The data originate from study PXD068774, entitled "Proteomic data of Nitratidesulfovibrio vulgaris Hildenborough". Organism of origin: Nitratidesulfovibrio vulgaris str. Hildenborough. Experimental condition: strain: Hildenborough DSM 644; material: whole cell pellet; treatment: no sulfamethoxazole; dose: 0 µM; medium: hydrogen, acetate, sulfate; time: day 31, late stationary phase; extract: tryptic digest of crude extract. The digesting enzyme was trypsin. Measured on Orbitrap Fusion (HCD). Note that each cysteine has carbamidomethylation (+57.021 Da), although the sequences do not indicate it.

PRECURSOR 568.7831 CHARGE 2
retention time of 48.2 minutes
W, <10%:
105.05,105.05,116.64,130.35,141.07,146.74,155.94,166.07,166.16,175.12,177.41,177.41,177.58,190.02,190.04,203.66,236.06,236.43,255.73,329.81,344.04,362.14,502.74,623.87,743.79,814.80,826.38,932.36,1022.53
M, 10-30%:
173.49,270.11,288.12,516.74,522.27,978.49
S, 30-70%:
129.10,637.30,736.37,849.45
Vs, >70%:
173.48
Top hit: ASELVDEAFR
Conf.: 0.99
Formula: C49H77N13O18; Monoisotopic mass: 1135.5510 Da; Cleavages seen: 6 of 9; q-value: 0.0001; Protein match: Hydroxypyruvate reductase, putative (DVU_0765, Q72E14); Protein positions: 308-317; Neutral mass: 1135.552 Da; Order not fixed by the main ion series: A1-S2, E7-F9
Ions assigned: [(175.12, "y1"), (522.27, "y4"), (637.30, "y5"), (736.37, "y6"), (849.45, "y7"), (978.49, "y8"), (288.12, "b3"), (141.07, "b2-H2O"), (270.11, "b3-H2O")]